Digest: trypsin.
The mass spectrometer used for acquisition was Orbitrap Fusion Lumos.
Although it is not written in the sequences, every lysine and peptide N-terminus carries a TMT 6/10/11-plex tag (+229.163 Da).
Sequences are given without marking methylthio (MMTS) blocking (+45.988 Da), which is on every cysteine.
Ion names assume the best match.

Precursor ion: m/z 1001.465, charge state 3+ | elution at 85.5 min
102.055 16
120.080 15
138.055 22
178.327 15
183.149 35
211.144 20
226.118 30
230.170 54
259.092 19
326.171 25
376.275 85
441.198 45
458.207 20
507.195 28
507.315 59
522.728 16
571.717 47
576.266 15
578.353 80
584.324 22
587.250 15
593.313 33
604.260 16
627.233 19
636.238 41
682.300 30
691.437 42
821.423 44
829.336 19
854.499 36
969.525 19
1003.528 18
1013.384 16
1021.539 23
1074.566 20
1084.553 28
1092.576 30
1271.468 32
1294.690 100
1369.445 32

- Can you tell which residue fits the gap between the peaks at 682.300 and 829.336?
  Difference 147.036, in line with methionine (M) with oxidation (residue mass 147.035).

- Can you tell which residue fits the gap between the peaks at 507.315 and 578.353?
  The gap is 71.038, which matches alanine (A), residue mass 71.037.

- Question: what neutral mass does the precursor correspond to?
  First m/z − 1.00728, then × 3: 3001.373 Da.

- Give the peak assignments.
  376.275	y1
507.315	y2
578.353	y3
691.437	y4
854.499	y5
969.525	y6
1084.553	y7
1294.690	y9
682.300	b4
829.336	b5
1369.445	b9
584.324	b4-H3PO4
1013.384	b7-H3PO4
1271.468	b9-H3PO4
183.149	internal LP-CO
211.144	internal LP
259.092	internal EE
326.171	internal PID
441.198	internal PIDD
604.260	internal PIDDY
102.055	imm(E)
230.170	intact tag

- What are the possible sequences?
  S(ph)LGDM(ox)S(ph)DEELLLPIDDYLAMK 0.99

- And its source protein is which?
  Titin (Ttn, A2ASS6), residues 33875 to 33895.

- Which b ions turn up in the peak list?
  b4, b5 and b9.

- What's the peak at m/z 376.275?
  The signal at m/z 376.275 is annotated y1: the last residue (K), charge 1+.

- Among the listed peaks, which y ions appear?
  y1, y2, y3, y4, y5, y6, y7 and y9.